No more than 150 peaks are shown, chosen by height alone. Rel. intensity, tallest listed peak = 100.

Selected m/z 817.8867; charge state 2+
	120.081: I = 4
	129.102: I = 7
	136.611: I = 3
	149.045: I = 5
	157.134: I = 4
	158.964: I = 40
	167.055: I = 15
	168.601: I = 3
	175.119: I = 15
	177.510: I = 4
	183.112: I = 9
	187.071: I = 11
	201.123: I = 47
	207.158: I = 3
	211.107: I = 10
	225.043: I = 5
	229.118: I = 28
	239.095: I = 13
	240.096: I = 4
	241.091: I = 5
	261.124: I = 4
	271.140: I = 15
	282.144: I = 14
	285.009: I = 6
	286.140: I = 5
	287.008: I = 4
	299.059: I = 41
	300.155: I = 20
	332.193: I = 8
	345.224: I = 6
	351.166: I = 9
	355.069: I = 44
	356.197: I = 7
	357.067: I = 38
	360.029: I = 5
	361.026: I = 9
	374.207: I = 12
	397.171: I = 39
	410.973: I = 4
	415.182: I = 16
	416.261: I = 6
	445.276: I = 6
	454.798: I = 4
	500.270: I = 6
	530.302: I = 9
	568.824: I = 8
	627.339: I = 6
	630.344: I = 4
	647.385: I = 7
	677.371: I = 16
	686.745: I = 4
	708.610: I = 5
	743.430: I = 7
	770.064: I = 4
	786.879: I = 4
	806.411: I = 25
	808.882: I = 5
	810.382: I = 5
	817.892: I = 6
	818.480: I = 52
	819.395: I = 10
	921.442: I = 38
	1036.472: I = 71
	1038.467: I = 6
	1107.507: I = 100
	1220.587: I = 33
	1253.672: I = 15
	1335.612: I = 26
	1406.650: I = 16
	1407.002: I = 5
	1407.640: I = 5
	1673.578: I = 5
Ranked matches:
#1 EVADLADDEFNAAVR: 0.99
Calculated monoisotopic mass: 1633.7584 Da
Precursor error: +0.3 ppm
Intensity explained: 53%
Source protein: phenylalanine--tRNA ligase (pheS, A0A2K5ASP1)
Location: 100-114
Neutral mass: 1633.759 Da
Order taken from the database: E1-V2, A13-V14
Labelled peaks: 175.119 is y1, 345.224 is y3, 416.261 is y4, 530.302 is y5, 677.371 is y6, 806.411 is y7, 921.442 is y8, 1036.472 is y9, 1107.507 is y10, 1220.587 is y11, 1335.612 is y12, 1406.650 is y13, 229.118 is b2, 300.155 is b3, 415.182 is b4, 211.107 is b2-H2O, 282.144 is b3-H2O, 397.171 is b4-H2O, 201.123 is a2, 808.882 is precursor-H2O++, 187.071 is AD internal, 286.140 is VAD internal, 120.081 is Imm-F

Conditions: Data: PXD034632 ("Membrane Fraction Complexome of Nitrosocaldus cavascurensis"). The sample was taken from Candidatus Nitrosocaldus cavascurensis. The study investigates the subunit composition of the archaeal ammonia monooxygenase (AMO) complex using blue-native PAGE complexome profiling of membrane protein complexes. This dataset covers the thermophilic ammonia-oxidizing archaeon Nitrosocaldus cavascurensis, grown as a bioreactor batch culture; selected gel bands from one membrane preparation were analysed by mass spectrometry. Sample conditions: material: cell membrane fraction; medium: freshwater medium with 1 mM ammonium chloride and 1 mM pyruvate; setting: bioreactor batch culture at 68 °C, pH 7.0; extract: n-dodecyl-beta-D-maltoside solubilized membrane proteins, blue-native PAGE gel bands. Proteolytic enzyme: trypsin. The data come from Q Exactive HF. The software merged each recognised isotope cluster into one peak at charge 1.